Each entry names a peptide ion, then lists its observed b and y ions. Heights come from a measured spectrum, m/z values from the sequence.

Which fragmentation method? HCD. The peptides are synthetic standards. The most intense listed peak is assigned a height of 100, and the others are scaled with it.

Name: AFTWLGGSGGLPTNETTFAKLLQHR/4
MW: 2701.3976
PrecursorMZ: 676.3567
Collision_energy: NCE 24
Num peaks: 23
219.113 5 b2
320.160 5 b3
506.240 2 b4
552.634 85 y14+++
590.328 3 y15+++
607.854 2 y10++
619.324 6 b5
657.353 1 y18+++
672.375 3 y11++
676.360 28 y19+++
695.368 4 y20+++
729.397 6 y12++
733.062 6 y21+++
779.920 6 y13++
795.089 3 y22+++
828.447 100 y14++
884.989 2 y15++
913.500 2 y16++
934.442 12 b10
942.010 2 y17++
1042.548 2 y20++
1047.526 3 b11
1099.090 1 y21++

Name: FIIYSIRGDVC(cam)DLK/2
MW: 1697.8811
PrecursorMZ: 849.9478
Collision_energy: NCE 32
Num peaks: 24
147.113 37 y1
260.197 60 y2
261.160 64 b2
374.244 14 b3
375.224 9 y3
535.254 9 y4
634.323 17 y5
663.330 10 y11++
719.872 25 y12++
776.414 7 y13++
776.895 5 b13++
806.371 6 y7
893.524 7 b7
962.472 6 y8
1065.573 28 b9
1075.556 5 y9
1162.589 18 y10
1164.641 9 b10
1324.672 6 b11
1325.652 35 y11
1438.736 26 y12
1439.699 100 b12
1551.820 2 y13
1552.783 14 b13

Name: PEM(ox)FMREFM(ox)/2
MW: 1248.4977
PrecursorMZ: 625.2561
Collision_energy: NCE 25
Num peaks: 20
166.053 49 y1
227.103 74 b2
313.122 23 y2
374.138 49 b3
404.678 2 b6++
442.164 4 y3
469.199 13 b7++
512.208 13 y7++
521.206 13 b4
542.733 37 b8++
576.730 13 y8++
598.265 28 y4
652.247 7 b5
729.306 34 y5
808.348 9 b6
876.374 75 y6
937.391 18 b7
1023.410 100 y7
1084.459 38 b8
1152.452 47 y8